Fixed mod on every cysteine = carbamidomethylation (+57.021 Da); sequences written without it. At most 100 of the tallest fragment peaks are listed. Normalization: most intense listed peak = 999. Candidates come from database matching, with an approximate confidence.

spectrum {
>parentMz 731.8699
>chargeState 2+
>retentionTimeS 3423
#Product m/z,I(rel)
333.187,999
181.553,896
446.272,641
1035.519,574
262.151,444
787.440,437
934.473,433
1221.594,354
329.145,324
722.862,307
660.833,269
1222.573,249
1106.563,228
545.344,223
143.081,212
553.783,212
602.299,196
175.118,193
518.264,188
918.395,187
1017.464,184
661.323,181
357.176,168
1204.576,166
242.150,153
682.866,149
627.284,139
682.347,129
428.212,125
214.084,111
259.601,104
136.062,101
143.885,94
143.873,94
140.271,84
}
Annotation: b2 (143.081), y1 (175.118), b3 (242.150), y2 (262.151), y3 (333.187), b4 (357.176), b5 (428.212), y4 (446.272), y9²⁺ (518.264), y5 (545.344), y10²⁺ (553.783), y11-H2O²⁺ (602.299), y12²⁺ (660.833), prec-H2O²⁺ (722.862), y7 (787.440), b9 (918.395), y8 (934.473), b10 (1017.464), y9 (1035.519), y10 (1106.563), y11 (1221.594)
Interpretation: AAVDATM[Oxidation]NQVLASR
Reliability: 99%
Modified residues: oxidation on M7 | Molecular formula: C59H103N19O22S | Bonds covered: 11 of 13 | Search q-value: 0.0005 | Source protein: Protein disulfide-isomerase A6 (Pdia6, Q3TML0) | Residues: 223-236 | Taxon: Mus musculus | Peptide ends: one end was not made by the enzyme

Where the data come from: The sample was obtained from Mus musculus. Sample details: strain: immortalized bone-marrow-derived macrophages (iBMDM); material: cells; genotype: AOAH knockout; treatment: Pam3CSK4 priming then transfected Kdo2-lipid A (double stimulation); time: 6 h priming then 24 h transfection. Digestion was done with trypsin. For these measurements the instrument was LTQ Orbitrap Elite and fragmentation was done by HCD.